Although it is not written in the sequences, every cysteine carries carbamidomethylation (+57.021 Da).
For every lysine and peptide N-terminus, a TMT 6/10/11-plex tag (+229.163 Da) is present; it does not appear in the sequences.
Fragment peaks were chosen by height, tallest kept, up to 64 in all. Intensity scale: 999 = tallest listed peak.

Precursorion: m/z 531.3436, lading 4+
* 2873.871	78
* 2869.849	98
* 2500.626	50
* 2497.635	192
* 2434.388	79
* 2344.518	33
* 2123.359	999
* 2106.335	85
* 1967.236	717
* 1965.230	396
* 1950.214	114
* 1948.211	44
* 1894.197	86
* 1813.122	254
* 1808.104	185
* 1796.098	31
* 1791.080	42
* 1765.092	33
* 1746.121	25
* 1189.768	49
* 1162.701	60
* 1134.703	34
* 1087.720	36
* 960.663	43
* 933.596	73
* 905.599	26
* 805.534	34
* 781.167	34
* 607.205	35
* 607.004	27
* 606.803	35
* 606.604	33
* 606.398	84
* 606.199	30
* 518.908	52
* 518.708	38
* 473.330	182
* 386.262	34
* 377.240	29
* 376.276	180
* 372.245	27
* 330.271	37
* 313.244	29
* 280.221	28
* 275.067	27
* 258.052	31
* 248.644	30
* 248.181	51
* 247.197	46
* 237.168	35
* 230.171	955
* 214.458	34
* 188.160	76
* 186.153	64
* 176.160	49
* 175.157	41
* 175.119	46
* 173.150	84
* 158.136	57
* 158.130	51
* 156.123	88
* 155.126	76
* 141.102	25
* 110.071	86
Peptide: FKAQTQLNKK
Assignment confidence: 0.90
Competing matches: none in contention
Elemental formula: C86[13C]16H172N20[15N]4O23
Calculated monoisotopic mass: 2121.3445 Da
Share of listed intensity explained: 22%
Protein: DNA topoisomerase 2-beta (TOP2B, Q02880)
Annotation:
* 2873.871	78 [?]
* 2869.849	98 [?]
* 2500.626	50 [?]
* 2497.635	192 [?]
* 2434.388	79 [?]
* 2344.518	33 [?]
* 2123.359	999 [?]
* 2106.335	85 [?]
* 1967.236	717 [?]
* 1965.230	396 [?]
* 1950.214	114 [?]
* 1948.211	44 [?]
* 1894.197	86 [?]
* 1813.122	254 [?]
* 1808.104	185 [?]
* 1796.098	31 [?]
* 1791.080	42 [?]
* 1765.092	33 [?]
* 1746.121	25 [y9]
* 1189.768	49 [y6]
* 1162.701	60 [b6]
* 1134.703	34 [a6]
* 1087.720	36 [?]
* 960.663	43 [y4]
* 933.596	73 [b4]
* 905.599	26 [a4]
* 805.534	34 [b3]
* 781.167	34 [?]
* 607.205	35 [?]
* 607.004	27 [?]
* 606.803	35 [?]
* 606.604	33 [?]
* 606.398	84 [?]
* 606.199	30 [?]
* 518.908	52 [?]
* 518.708	38 [?]
* 473.330	182 [?]
* 386.262	34 [?]
* 377.240	29 [b1]
* 376.276	180 [y1]
* 372.245	27 [?]
* 330.271	37 [?]
* 313.244	29 [?]
* 280.221	28 [?]
* 275.067	27 [?]
* 258.052	31 [?]
* 248.644	30 [?]
* 248.181	51 [?]
* 247.197	46 [?]
* 237.168	35 [?]
* 230.171	955 [intact tag]
* 214.458	34 [?]
* 188.160	76 [?]
* 186.153	64 [?]
* 176.160	49 [?]
* 175.157	41 [?]
* 175.119	46 [?]
* 173.150	84 [?]
* 158.136	57 [?]
* 158.130	51 [?]
* 156.123	88 [?]
* 155.126	76 [?]
* 141.102	25 [?]
* 110.071	86 [?]

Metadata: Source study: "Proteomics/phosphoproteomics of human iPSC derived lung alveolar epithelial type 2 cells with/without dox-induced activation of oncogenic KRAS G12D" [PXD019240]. Material from Homo sapiens was analysed. The sample: strain: iPSC line with NKX2-1 GFP and SFTPC tdTomato reporters; material: iPSC-derived alveolar epithelial type 2 cells; genotype: doxycycline-inducible KRAS G12D in AAVS1; extract: phosphopeptide enrichment; tmt mix: doxycycline vs vehicle. For digestion, trypsin was used. Note that the instrument was Q Exactive HF-X. The software merged each recognised isotope cluster into one peak at charge 1.